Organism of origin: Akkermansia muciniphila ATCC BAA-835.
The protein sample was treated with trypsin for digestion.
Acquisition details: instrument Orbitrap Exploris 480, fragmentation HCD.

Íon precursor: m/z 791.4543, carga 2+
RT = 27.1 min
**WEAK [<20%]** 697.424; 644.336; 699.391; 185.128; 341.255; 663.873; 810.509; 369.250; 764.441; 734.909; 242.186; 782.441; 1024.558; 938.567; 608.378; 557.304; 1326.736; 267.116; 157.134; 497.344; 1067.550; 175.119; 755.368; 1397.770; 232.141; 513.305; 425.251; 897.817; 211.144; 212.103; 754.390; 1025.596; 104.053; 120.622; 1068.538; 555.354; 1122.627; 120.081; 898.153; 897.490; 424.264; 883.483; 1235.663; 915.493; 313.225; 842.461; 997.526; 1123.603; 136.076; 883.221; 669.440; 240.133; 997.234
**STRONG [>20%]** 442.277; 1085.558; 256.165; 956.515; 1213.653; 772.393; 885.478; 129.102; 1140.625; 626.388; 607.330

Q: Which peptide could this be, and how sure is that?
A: LAALKEAIQSDPLGR
Confidence in the match: very high, 99%
Other possibilities: n/a

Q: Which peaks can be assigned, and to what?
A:
y1	175.119
y2	232.141
y4	442.277
y5	557.304
y6	644.336
y7	772.393
y8	885.478
y9	956.515
y10	1085.558
y11	1213.653
y11^2	607.330
y12	1326.736
y12^2	663.873
y13	1397.770
y13^2	699.391
y14^2	734.909
b2	185.128
b3	256.165
b4	369.250
b5	497.344
b6	626.388
b7	697.424
b8	810.509
b9	938.567
b10	1025.596
b10^2	513.305
b11	1140.625
y4-18	424.264
y4-17	425.251
y7-18	754.390
y7-17	755.368
y10-18	1067.550
y10-17	1068.538
b6-18	608.378
b11-17	1123.603
a2	157.134
a4	341.255
precursor-18^2	782.441
internal PL	211.144
internal LK	242.186
internal ALK	313.225

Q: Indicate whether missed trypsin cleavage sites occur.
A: 1: after K5.